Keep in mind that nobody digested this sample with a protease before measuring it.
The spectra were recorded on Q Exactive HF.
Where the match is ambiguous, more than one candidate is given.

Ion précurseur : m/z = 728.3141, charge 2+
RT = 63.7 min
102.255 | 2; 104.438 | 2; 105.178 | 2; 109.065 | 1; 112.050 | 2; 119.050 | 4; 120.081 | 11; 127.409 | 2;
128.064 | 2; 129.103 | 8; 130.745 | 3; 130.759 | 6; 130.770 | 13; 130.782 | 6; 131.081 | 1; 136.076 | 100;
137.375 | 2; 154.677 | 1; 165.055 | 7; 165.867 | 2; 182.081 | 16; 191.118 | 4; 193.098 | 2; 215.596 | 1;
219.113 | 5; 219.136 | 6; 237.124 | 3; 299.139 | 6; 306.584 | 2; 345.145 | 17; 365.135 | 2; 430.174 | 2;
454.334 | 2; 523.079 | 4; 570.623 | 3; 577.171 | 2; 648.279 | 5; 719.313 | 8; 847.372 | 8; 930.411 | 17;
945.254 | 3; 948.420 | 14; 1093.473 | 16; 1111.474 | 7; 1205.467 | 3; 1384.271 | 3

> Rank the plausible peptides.
AFYEHAQTYYY
Confidence: near certain
Next best: none found

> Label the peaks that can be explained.
136.08 = imm. Y | 930.41 = b8-H2O | 345.15 = y2 | 1093.47 = b9-H2O | 182.08 = y1 | 948.42 = b8 | 120.08 = imm. F | 847.37 = b7 | 719.31 = b6 | 1111.47 = b9 | 648.28 = b5 | 219.11 = b2 | 191.12 = a2 | 430.17 = internal YEH

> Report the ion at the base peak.
m/z 136.076 is assigned as imm. Y, that is, the immonium ion of tyrosine.

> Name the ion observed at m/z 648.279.
At m/z 648.279: b5, corresponding to the first 5 residues (AFYEH), charge 1+.